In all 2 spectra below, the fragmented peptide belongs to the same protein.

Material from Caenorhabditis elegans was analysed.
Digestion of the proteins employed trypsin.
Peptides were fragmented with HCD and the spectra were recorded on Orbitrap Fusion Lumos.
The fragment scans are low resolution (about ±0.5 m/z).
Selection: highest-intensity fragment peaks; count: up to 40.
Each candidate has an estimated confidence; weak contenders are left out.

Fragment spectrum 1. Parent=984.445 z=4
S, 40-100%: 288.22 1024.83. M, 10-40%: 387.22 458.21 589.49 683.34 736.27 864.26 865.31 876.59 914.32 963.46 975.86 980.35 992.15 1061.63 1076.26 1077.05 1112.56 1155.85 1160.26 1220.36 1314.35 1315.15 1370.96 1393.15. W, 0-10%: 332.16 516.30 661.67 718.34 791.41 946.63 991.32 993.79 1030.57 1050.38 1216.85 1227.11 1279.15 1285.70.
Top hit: C[Carbamidomethyl]PEAMFQPSFLGMESAGIHETSYNSIMKC[Carbamidomethyl]DIDIR
Assignment confidence: 99%
Explained peaks: y2 (288.22) | b3 (387.22) | b4 (458.21) | y4 (516.30) | b6-H2O (718.34) | b6 (736.27) | y6 (791.41) | b7 (864.26) | b7 13C (865.31) | y23+++ (876.59) | y24+++ (914.32) | y25+++ (963.46) | parent-H2O++++ (980.35) | y16++ (991.32) | y27+++ (1024.83) | b9-H2O (1030.57) | y8 (1050.38) | y20++ (1155.85) | b32+++ (1216.85) | y21++ (1220.36) | y22++ (1285.70) | y23++ (1314.35) | y24++ (1370.96)

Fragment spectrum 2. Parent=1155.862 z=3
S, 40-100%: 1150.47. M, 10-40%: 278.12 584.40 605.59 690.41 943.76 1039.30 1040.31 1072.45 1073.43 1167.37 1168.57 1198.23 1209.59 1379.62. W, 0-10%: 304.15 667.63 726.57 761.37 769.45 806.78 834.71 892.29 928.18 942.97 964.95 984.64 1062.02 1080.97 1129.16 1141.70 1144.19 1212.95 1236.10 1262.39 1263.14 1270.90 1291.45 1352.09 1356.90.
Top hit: FRC[Carbamidomethyl]PEAMFQPSFLGMESAGIHETSYNSIMK
Assignment confidence: 99%
Explained peaks: y2 (278.12) | b2 (304.15) | b9++ (584.40) | y10++ (605.59) | b5 or y12++ (690.41) | b6 (761.37) | y14++ (769.45) | b13++ (806.78) | b14++ (834.71) | b7 (892.29) | y17++ (928.18) | b16++ (964.95) | y18++ (984.64) | b8 (1039.30) | b8 13C (1040.31) | y9 or b19++ (1072.45) | b20++ (1129.16) | b9 (1167.37) | b9 13C (1168.57) | y10 (1209.59) | b22++ (1262.39) | y12 (1379.62)

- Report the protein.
  Actin-1 (act-1, P0DM41).

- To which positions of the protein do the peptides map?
  FRCPEAMFQPSFLGMESAGIHETSYNSIMK (256-285), CPEAMFQPSFLGMESAGIHETSYNSIMKCDIDIR (258-291).

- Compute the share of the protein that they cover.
  covered=36; length=376 residues; coverage=10%